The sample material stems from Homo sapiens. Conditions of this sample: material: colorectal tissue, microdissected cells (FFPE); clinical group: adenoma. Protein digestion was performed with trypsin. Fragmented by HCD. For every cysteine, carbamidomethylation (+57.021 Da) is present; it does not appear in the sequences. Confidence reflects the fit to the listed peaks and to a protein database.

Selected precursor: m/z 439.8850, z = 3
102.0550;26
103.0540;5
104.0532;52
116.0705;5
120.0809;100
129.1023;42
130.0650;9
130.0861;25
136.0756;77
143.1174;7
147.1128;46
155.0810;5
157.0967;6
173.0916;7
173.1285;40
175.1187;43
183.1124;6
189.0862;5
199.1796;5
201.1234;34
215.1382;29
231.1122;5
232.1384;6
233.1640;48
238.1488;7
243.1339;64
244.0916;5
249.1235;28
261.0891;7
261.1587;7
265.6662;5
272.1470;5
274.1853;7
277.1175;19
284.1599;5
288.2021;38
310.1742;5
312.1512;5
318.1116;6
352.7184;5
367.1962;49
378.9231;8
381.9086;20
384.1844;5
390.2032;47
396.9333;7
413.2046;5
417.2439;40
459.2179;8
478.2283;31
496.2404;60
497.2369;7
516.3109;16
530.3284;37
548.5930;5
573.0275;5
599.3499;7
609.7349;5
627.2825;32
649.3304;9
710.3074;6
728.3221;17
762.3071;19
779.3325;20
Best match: IEFISTMEGYK
Probability: 99%
Alternatives: -
Mods: none
Mass error: +0.7 ppm
Explained intensity: 69%
Bonds covered: 8 of 10
Organism: Homo sapiens
Neutral mass: 1316.633 Da
Stretches of unproven order: I1-E2, I4-S5
Assignments:
- immonium E, 102.06
- immonium M, 104.05
- immonium F, 120.08
- y1-H2O, 129.10
- y1-NH3, 130.09
- immonium Y, 136.08
- y1, 147.11
- internal-IS-CO, 173.13
- internal-IS-H2O, 183.11
- internal-ST, 189.09
- internal-IS, 201.12
- a2, 215.14
- internal-FI-CO, 233.16
- b2, 243.13
- internal-EF-CO, 249.12
- internal-ME, 261.09
- internal-FI, 261.16
- internal-EF, 277.12
- y2, 310.17
- internal-MEG, 318.11
- y3, 367.20
- b3, 390.20
- y4-H2O, 478.23
- y4, 496.24
- y5, 627.28
- y6-H2O, 710.31
- y6, 728.32